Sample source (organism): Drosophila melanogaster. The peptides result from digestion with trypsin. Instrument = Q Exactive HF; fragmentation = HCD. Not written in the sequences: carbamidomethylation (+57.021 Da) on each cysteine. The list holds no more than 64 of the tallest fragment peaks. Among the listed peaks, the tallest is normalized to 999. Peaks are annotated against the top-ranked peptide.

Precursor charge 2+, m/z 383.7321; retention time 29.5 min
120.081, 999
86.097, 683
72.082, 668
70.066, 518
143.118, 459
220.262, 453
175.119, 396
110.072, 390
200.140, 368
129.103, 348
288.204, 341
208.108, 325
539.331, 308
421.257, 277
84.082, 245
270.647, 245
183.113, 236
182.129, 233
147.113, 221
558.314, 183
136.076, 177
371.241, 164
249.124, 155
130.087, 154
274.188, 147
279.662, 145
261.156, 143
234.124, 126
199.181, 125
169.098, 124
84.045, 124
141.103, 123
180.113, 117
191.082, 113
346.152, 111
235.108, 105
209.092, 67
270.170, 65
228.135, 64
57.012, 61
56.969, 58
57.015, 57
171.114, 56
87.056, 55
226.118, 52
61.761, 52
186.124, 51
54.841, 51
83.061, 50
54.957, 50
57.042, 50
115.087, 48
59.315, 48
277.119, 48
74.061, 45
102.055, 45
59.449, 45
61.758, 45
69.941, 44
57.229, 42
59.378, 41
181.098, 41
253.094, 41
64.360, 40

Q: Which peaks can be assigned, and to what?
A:
175.119: y1 +R
274.188: y2 +V
371.241: y3 +P
539.331: y5 +PA
270.170: y5 2+
228.135: b2 +QV
200.140: a2
70.066: imm P
72.082: imm V
84.045: imm Q-NH3

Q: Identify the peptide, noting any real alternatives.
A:
- QVPAPVR (90%)